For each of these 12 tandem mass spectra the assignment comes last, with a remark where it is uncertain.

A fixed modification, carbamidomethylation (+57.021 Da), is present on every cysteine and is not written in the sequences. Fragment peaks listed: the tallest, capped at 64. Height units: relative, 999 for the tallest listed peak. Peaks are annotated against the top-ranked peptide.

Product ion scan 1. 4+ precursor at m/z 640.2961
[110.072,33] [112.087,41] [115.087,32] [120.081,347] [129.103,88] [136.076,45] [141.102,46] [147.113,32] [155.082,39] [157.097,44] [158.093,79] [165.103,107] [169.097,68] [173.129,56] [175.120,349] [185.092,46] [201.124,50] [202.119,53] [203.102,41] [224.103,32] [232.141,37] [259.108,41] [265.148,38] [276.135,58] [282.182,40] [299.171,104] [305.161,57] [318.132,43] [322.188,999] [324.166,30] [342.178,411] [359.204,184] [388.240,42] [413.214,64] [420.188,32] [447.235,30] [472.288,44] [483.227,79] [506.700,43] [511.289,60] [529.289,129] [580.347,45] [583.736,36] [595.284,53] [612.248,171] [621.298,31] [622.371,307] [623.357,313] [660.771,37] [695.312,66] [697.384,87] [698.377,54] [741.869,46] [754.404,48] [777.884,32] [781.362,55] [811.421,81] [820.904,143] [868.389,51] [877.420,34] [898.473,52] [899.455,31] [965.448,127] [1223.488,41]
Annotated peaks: 175.120 [y1]; 529.289 [y4]; 265.148 [y4²⁺]; 697.384 [y6]; 754.404 [y7]; 811.421 [y8]; 506.700 [b9²⁺]; 583.736 [b11²⁺]; 1223.488 [b12]; 612.248 [b12²⁺]; 660.771 [b13²⁺]; 158.093 [y1-NH3]; 820.904 [y19-H2O²⁺]; 110.072 [H immonium]; 112.087 [R-NH3 immonium]
Peptide candidates:
- NMDRDHEGGPGGPPSGPSGGPAPWAR selected as M+2: probable, 90%

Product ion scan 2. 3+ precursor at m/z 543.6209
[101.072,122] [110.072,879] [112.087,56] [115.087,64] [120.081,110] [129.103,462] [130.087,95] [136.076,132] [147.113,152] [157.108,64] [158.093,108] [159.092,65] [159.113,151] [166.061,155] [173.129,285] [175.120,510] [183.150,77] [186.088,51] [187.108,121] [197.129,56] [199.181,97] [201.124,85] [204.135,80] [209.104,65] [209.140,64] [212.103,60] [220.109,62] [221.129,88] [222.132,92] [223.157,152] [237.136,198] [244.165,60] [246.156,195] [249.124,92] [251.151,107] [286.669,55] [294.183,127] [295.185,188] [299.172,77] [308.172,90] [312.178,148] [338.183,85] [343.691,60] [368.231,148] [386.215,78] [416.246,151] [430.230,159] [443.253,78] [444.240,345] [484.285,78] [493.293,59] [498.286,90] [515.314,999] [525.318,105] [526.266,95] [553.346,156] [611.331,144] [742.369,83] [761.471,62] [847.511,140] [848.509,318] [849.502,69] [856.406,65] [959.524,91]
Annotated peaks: 175.120 [y1]; 312.178 [y2]; 611.331 [y5]; 742.369 [y6]; 856.406 [y7]; 201.124 [b2]; 338.183 [b3]; 157.108 [y1-H2O]; 158.093 [y1-NH3]; 173.129 [a2]; 110.072 [H immonium]; 112.087 [R-NH3 immonium]
Peptide candidates:
- TVHILAHNMGLEHR selected as M+1: confident, 98%

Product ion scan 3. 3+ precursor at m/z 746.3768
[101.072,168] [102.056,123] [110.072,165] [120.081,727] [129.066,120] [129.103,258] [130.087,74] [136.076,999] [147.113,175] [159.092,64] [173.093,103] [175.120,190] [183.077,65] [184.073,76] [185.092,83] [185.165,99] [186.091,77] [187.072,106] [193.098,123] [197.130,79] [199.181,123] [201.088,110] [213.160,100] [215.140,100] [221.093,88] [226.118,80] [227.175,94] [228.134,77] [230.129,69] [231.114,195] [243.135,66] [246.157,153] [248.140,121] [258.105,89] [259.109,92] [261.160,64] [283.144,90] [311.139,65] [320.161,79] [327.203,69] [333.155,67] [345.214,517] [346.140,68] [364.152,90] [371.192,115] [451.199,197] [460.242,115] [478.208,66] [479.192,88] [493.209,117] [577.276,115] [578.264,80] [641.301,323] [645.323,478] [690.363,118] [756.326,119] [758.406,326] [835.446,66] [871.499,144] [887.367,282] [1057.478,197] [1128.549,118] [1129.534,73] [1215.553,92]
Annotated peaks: 147.113 [y1]; 345.214 [y3]; 460.242 [y4]; 645.323 [y6]; 758.406 [y7]; 871.499 [y8]; 201.088 [b2]; 364.152 [b3]; 129.103 [y1-H2O]; 130.087 [y1-NH3]; 327.203 [y3-H2O]; 371.192 [y7-NH3²⁺]; 183.077 [b2-H2O]; 346.140 [b3-H2O]; 493.209 [b4-H2O]; 102.056 [a1]; 173.093 [a2]; 129.066 [int AG]; 187.072 [int GE]; 199.181 [int IL-CO]; 215.140 [int LE-CO]; 227.175 [int IL]; 228.134 [int QV]; 243.135 [int LE]; 261.160 [int FL]; 283.144 [int YF-CO]; 311.139 [int YF]; 101.072 [Q immonium]; 120.081 [F immonium]; 136.076 [Y immonium]
Peptide candidates:
- EAYFLEQVQAGEILGQDPTK selected as M+1: probable, 85%

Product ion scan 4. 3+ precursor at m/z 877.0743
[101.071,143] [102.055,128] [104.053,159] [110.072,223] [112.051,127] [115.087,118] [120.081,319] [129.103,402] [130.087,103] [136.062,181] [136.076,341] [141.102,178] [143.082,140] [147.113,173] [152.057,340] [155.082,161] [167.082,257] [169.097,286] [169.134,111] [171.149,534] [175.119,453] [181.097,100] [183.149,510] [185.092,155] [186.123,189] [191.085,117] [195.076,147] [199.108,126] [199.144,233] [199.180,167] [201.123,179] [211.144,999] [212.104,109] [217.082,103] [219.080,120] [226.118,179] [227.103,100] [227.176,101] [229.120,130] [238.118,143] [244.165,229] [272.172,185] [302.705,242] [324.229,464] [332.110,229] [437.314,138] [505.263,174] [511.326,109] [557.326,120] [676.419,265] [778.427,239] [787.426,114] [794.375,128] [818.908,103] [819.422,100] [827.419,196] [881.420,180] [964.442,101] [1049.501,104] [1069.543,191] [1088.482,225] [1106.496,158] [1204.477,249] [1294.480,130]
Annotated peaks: 175.119 [y1]; 272.172 [y2]; 676.419 [y6]; 557.326 [y11²⁺]; 818.908 [y16²⁺]; 217.082 [b2]; 332.110 [b3]; 102.055 [E immonium]; 104.053 [M immonium]
Peptide candidates:
- SEDISPMTMSAT[+79.9663]PSPPATAPPPIPR selected as M+1: unlikely, 20%
- SEDISPMTMSATPS[+79.9663]PPATAPPPIPR selected as M+1: unlikely, 15%
- SEDIS[+79.9663]PMTMSATPSPPATAPPPIPR selected as M+1: unlikely, 5%
The site of the modification is ambiguous.

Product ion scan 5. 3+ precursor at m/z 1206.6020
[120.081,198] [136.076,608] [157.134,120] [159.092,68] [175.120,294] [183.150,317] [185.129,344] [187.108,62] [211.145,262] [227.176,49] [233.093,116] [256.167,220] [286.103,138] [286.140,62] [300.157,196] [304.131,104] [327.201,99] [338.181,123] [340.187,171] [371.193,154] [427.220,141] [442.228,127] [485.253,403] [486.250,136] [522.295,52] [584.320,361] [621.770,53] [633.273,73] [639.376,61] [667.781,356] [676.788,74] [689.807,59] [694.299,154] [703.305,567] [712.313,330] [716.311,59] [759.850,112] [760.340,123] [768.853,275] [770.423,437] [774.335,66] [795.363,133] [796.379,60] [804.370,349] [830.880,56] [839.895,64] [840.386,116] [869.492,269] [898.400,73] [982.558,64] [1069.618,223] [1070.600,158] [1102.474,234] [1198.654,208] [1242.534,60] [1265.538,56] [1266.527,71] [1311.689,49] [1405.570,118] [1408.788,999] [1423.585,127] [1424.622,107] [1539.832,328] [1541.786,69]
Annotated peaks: 175.120 [y1]; 338.181 [y2]; 485.253 [y3]; 584.320 [y4]; 770.423 [y6]; 869.492 [y7]; 982.558 [y8]; 1069.618 [y9]; 1198.654 [y10]; 1408.788 [y12]; 1539.832 [y13]; 716.311 [b7]; 1102.474 [b11]; 1265.538 [b12]; 633.273 [b12²⁺]; 676.788 [b13²⁺]; 1423.585 [b14]; 712.313 [b14²⁺]; 768.853 [b15²⁺]; 804.370 [b16²⁺]; 839.895 [b17²⁺]; 286.103 [b3-H2O]; 898.400 [b9-H2O]; 667.781 [b13-H2O²⁺]; 703.305 [b14-H2O²⁺]; 759.850 [b15-H2O²⁺]; 795.363 [b16-H2O²⁺]; 830.880 [b17-H2O²⁺]; 157.134 [int AL-CO]; 183.150 [int PI-CO]; 185.129 [int AL]; 187.108 [int VS]; 211.145 [int PI]; 256.167 [int ALA]; 286.140 [int ADV]; 300.157 [int LGE]; 327.201 [int ALAA]; 340.187 [int PIE]; 371.193 [int ALAD]; 427.220 [int PIES]; 639.376 [int PIESLV]; 120.081 [F immonium]; 136.076 [Y immonium]
Peptide candidates:
- DSTFAGHSLGEYSALAALADVMPIESLVSVVFYR selected as M+2: confident, 99%

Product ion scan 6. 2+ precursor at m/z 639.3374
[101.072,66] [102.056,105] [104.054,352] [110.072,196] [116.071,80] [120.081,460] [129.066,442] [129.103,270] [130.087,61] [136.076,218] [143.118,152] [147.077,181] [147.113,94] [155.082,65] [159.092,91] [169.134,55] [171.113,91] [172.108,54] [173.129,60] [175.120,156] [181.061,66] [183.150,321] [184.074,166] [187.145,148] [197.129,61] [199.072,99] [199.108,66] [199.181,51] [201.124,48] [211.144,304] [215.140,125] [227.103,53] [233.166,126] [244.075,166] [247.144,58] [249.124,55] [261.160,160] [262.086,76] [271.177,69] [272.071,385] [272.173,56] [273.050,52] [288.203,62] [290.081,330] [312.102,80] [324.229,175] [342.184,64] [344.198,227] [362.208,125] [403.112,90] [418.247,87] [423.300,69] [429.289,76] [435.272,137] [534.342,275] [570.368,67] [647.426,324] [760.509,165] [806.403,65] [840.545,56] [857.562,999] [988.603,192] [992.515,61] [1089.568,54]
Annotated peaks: 288.203 [y2]; 435.272 [y3]; 534.342 [y4]; 647.426 [y5]; 760.509 [y6]; 857.562 [y7]; 429.289 [y7²⁺]; 988.603 [y8]; 290.081 [b2]; 172.108 [y1-NH3]; 271.177 [y2-NH3]; 418.247 [y3-NH3]; 272.071 [b2-H2O]; 403.112 [b3-H2O]; 102.056 [a1]; 262.086 [a2]; 183.150 [int PL-CO]; 211.144 [int PL]; 247.144 [int VF]; 324.229 [int PLI]; 342.184 [int MPL]; 423.300 [int PLIV]; 570.368 [int PLIVF]; 104.054 [M immonium]; 120.081 [F immonium]
Peptide candidates:
- ECMPLIVFVR[+14.0157]: likely, 75%

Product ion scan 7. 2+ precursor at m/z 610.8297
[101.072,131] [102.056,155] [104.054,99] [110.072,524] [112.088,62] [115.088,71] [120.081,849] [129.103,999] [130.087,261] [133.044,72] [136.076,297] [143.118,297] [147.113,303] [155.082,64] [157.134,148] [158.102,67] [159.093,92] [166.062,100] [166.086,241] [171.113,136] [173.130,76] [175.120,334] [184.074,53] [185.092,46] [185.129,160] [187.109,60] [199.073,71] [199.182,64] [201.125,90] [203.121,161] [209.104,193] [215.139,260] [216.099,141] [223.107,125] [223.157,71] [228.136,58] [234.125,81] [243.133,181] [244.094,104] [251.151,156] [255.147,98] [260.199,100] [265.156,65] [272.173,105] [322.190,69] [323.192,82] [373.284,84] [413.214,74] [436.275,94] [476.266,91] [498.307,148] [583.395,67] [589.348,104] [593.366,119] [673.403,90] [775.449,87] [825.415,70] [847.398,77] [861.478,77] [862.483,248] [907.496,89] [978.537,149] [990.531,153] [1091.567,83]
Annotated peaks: 147.113 [y1]; 260.199 [y2]; 373.284 [y3]; 861.478 [y7]; 990.531 [y8]; 1091.567 [y9]; 847.398 [b7]; 129.103 [y1-H2O]; 130.087 [y1-NH3]; 583.395 [y5-H2O]; 102.056 [E immonium]; 104.054 [M immonium]
Peptide candidates:
- KTEEMIDLLK selected as M+1: probable, 90%
Apparently also in the isolation window: MVQSSVLGFPR, 2+, precursor 610.83. Ions: 175.120 [y1]; 272.173 [y2]; 476.266 [y4]; 589.348 [y5]; 775.449 [y7]; 862.483 [y8]

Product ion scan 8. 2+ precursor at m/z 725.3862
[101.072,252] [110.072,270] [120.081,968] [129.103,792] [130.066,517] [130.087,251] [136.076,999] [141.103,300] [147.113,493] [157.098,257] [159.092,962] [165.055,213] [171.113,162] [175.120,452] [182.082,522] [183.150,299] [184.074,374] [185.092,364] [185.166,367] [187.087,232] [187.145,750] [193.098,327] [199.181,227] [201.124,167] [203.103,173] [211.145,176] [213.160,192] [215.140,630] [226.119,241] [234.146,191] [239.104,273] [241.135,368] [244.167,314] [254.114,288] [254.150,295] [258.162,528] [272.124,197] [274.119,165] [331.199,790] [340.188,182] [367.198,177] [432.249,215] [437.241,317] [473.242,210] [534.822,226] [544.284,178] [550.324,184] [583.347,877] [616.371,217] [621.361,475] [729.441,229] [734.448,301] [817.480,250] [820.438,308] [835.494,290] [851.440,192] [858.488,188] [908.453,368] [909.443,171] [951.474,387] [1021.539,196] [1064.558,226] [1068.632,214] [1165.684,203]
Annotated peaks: nothing assigned
Peptide candidates: unknown

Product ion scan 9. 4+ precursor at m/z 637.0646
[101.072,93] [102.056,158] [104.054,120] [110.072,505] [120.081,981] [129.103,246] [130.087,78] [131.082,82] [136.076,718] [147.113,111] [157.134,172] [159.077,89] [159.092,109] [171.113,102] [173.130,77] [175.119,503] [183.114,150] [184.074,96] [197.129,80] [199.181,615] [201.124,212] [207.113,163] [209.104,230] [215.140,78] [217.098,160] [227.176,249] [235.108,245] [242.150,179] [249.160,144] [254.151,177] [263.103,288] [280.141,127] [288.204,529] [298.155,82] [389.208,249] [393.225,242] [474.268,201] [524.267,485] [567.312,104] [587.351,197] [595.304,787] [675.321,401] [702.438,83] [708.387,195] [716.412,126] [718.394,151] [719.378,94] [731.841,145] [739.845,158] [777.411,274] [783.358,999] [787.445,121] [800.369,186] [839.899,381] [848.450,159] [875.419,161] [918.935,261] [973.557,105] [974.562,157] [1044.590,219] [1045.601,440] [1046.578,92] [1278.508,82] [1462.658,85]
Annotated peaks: 175.119 [y1]; 288.204 [y2]; 474.268 [y4]; 587.351 [y5]; 718.394 [y6]; 675.321 [y11²⁺]; 739.845 [y12²⁺]; 783.358 [y13²⁺]; 839.899 [y14²⁺]; 875.419 [y15²⁺]; 918.935 [y16²⁺]; 209.104 [b2]; 280.141 [b3]; 393.225 [b4]; 524.267 [b5]; 595.304 [b6]; 298.155 [b6²⁺]; 708.387 [b7]; 777.411 [b8-H2O]; 389.208 [b8-H2O²⁺]; 848.450 [b9-H2O]; 567.312 [a6]; 131.082 [int SA-CO]; 159.077 [int SA]; 171.113 [int IG]; 173.130 [int LS-CO]; 183.114 [int LS-H2O]; 201.124 [int LS]; 102.056 [E immonium]; 104.054 [M immonium]; 110.072 [H immonium]
Peptide candidates:
- HAALMALSAISEGCREEMIGELR selected as M+1: confident, 99%

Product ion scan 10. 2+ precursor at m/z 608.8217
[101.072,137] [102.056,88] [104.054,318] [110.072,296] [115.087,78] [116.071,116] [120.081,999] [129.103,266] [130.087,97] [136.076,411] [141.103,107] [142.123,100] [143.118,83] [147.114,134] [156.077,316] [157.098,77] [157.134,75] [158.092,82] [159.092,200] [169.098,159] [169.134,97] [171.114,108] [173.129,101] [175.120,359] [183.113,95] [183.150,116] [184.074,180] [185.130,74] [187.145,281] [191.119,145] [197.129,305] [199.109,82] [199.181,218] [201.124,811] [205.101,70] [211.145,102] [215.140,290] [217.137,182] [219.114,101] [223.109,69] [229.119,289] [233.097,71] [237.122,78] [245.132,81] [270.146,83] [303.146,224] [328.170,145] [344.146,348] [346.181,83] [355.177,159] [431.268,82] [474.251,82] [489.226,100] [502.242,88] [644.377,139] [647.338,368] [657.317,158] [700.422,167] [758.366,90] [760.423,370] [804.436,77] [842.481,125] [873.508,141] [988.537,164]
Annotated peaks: 175.120 [y1]; 431.268 [y3]; 647.338 [y5]; 760.423 [y6]; 873.508 [y7]; 988.537 [y8]; 229.119 [b2]; 344.146 [b3]; 158.092 [y1-NH3]; 201.124 [a2]; 102.056 [E immonium]
Peptide candidates:
- DLDIISEE[+14.0157]LR: likely, 75%
- DLDIISE[+14.0157]ELR: unlikely, 15%
The site of the modification is ambiguous.

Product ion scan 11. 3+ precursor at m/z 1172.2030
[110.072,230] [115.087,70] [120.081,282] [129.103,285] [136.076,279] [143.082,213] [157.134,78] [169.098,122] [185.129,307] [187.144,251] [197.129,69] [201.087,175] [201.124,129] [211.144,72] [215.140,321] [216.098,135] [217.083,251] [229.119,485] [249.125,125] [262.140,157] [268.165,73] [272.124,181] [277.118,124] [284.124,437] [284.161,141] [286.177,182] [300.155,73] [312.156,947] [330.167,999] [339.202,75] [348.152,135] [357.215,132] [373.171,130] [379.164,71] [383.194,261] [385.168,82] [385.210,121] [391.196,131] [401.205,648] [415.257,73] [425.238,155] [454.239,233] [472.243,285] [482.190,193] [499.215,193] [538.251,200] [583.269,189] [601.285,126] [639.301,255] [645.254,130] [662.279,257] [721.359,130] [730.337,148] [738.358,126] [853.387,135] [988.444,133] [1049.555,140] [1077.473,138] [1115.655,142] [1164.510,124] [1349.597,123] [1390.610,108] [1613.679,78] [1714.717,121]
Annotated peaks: 262.140 [y2]; 538.251 [y4]; 639.301 [y5]; 738.358 [y6]; 853.387 [y7]; 1077.473 [y9]; 1164.510 [y10]; 1349.597 [y12]; 1613.679 [y14]; 229.119 [b2]; 330.167 [b3]; 129.103 [y1-H2O]; 373.171 [y3-H2O]; 312.156 [b3-H2O]; 425.238 [b4-H2O]; 201.124 [a2]; 268.165 [int TLA-H2O]; 272.124 [int AAE]; 284.124 [int PAD]; 286.177 [int TLA]; 357.215 [int TLAA]; 379.164 [int TNY]; 385.210 [int LAAE]; 391.196 [int NYL]; 401.205 [int DTLA]; 499.215 [int PADTN]; 662.279 [int PADTNY]; 110.072 [H immonium]; 120.081 [F immonium]; 136.076 [Y immonium]
Peptide candidates:
- IDTLAAEFPADTNYLYTTYNASSHDVTFEDK selected as M+2: possible, 55%
- IDTLAAEFPADTN[+0.9840]YLYTTYNASSHDVTFEDK selected as M+1: unlikely, 35%
Deamidation and a 13C precursor both add about 1 Da.

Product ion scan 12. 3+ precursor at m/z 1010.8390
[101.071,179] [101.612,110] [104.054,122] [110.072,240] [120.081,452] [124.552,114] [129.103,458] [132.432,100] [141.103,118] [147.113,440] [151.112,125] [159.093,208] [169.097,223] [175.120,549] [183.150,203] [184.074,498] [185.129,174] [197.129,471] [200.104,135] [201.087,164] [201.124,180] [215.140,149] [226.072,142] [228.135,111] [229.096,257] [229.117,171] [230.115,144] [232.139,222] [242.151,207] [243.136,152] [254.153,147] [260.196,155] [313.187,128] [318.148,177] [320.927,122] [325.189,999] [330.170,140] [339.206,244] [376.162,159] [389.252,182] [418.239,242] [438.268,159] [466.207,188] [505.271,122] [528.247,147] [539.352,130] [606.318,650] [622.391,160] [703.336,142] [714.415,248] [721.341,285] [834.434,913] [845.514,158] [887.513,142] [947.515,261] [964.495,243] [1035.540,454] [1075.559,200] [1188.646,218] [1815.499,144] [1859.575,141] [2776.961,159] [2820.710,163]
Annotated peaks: 175.120 [y1]; 232.139 [y2]; 418.239 [y4]; 505.271 [y5]; 606.318 [y6]; 721.341 [y7]; 834.434 [y8]; 947.515 [y9]; 1075.559 [y10]; 1188.646 [y11]; 703.336 [y7-H2O]; 466.207 [b4-H2O]; 313.187 [int QLA]; 438.268 [int IPVQ]; 528.247 [int PAMVE]; 622.391 [int PVQLAL]; 101.071 [Q immonium]; 104.054 [M immonium]; 159.093 [W immonium]
Peptide candidates:
- EWPAMVETDCIPVQLALQLLDTSSVGR selected as M+2: possible, 60%
- EWPAMVETDCIPVQ[+0.9840]LALQLLDTSSVGR selected as M+1: unlikely, 30%
Deamidation and a 13C precursor both add about 1 Da.

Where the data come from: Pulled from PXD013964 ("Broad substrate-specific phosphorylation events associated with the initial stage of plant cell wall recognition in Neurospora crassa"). Source organism: Neurospora crassa. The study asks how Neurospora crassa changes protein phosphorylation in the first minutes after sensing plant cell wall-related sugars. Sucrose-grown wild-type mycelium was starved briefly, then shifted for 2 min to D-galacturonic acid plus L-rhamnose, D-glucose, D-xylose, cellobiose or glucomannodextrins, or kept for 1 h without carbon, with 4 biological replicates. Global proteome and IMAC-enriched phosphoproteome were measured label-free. Protease: trypsin. Spectra were acquired on Q Exactive.